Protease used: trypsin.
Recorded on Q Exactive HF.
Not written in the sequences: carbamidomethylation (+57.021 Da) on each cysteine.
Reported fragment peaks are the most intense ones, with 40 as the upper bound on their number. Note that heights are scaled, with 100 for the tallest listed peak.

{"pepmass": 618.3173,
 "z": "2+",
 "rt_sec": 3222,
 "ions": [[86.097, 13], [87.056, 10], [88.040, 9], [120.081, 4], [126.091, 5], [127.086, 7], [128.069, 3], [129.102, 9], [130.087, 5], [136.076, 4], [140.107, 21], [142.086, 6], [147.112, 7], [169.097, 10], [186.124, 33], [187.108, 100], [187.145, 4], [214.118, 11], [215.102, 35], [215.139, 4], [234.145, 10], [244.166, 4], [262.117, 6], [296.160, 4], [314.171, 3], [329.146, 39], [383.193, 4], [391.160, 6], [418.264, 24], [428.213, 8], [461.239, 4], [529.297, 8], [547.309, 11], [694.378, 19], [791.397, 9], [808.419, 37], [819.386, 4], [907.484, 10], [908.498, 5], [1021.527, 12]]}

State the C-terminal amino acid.
Lysine (K)

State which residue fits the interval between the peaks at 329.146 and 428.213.
Here the gap is 99.067, a match for valine (V) with its residue mass of 99.068.

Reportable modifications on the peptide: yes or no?
Yes, it is modified: propionylation on K8.

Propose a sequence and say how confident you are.
DVNVNFEK[+56.0262]SK
Match confidence: fairly confident, 90%

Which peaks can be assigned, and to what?
imm(N) at 87.056 | a1 at 88.040 | imm(F) at 120.081 | y1-18 at 129.102 | y1-17 at 130.087 | y1 at 147.112 | VN-28 internal at 186.124 | a2 at 187.108 | VN internal at 214.118 | b2 at 215.102 | y2 at 234.145 | NF internal at 262.117 | EK[+56.0262]-18 internal at 296.160 | EK[+56.0262] internal at 314.171 | b3 at 329.146 | NFE internal at 391.160 | y3 at 418.264 | b4 at 428.213 | FEK[+56.0262] internal at 461.239 | y4-18 at 529.297 | y4 at 547.309 | y5 at 694.378 | y6-17 at 791.397 | y6 at 808.419 | y7 at 907.484 | y8 at 1021.527